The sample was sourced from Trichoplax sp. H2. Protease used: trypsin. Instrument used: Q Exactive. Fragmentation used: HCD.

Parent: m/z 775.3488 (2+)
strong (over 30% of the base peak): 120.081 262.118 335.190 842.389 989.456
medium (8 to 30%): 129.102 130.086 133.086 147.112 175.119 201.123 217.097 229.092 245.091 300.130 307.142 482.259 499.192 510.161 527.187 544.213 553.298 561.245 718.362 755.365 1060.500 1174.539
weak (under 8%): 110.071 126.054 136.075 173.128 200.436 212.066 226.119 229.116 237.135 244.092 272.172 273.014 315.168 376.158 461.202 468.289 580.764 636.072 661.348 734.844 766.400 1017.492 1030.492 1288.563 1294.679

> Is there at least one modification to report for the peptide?
No reportable modification.

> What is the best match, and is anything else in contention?
FNNNAFSSDAFSTK
Probability correct: 0.99
Other candidates: none

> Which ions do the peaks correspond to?
120.081 [F immonium]; 989.456 [y9+]; 842.389 [y8+]; 262.118 [b2+]; 335.190 [y3+]; 147.112 [y1+]; 229.092 [internal NN]; 129.102 [y1-H2O+]; 1060.500 [y10+]; 553.298 [y5+]; 544.213 [b5-NH3+]; 755.365 [y7+]; 1174.539 [y11+]; 561.245 [b5+]; 300.130 [internal NNA]; 130.086 [y1-NH3+]; 482.259 [y4+]; 245.091 [b2-NH3+]; 1288.563 [y12+]; 376.158 [b3+]

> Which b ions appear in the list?
b2, b3 and b5.

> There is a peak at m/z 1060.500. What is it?
Peak at m/z 1060.500, assigned y10+: the last 10 residues (AFSSDAFSTK), charge 1+.

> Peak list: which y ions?
y1, y3, y4, y5, y7, y8, y9, y10, y11 and y12.

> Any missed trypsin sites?
No site was missed.